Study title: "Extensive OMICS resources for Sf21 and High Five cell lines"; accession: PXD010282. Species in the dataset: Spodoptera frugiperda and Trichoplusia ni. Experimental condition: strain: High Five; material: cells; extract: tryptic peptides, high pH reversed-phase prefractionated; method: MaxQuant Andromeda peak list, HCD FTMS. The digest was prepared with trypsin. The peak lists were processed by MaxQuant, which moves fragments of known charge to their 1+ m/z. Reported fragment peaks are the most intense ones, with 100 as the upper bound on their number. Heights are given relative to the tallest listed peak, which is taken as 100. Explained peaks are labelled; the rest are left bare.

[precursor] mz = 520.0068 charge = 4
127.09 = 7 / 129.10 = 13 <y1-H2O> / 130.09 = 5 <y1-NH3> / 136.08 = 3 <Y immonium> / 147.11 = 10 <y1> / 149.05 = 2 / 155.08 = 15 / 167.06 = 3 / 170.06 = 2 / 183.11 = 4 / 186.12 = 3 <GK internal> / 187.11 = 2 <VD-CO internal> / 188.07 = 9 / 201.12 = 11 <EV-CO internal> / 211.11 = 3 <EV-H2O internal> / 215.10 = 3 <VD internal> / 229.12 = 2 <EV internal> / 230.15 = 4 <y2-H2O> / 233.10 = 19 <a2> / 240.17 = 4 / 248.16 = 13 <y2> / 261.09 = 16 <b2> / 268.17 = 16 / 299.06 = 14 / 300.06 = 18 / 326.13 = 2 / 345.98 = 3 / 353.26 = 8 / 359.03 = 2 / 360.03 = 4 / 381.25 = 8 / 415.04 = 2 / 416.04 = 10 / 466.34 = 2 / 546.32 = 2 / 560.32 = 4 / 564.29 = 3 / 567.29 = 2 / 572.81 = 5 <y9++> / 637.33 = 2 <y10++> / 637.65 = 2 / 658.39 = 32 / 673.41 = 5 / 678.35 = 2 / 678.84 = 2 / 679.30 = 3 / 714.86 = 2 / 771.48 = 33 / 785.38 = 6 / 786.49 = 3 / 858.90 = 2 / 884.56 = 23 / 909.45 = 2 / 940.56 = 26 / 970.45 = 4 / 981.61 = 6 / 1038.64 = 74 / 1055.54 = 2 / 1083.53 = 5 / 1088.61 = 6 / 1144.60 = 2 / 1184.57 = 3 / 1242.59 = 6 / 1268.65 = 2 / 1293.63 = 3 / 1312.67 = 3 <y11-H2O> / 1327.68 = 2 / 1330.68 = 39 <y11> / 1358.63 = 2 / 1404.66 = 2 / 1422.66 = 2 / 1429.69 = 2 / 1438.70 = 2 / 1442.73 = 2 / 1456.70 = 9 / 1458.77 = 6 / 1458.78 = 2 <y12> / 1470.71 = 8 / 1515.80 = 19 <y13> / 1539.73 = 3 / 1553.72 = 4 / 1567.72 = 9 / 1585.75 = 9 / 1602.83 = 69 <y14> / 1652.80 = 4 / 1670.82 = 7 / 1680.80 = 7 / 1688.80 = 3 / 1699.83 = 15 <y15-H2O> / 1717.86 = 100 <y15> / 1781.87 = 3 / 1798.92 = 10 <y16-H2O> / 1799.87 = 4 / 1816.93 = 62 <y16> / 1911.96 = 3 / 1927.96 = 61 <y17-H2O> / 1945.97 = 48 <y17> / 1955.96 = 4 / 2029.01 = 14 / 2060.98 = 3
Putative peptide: MEVDSGKGEGFRPYYITK (very high)
Monoisotopic mass: 2075.9986 Da; Precursor error: -0.3 ppm; Backbone bonds with an ion: 11 of 17; Neutral mass: 2075.998 Da; Residues whose order the peaks leave open: G10-I16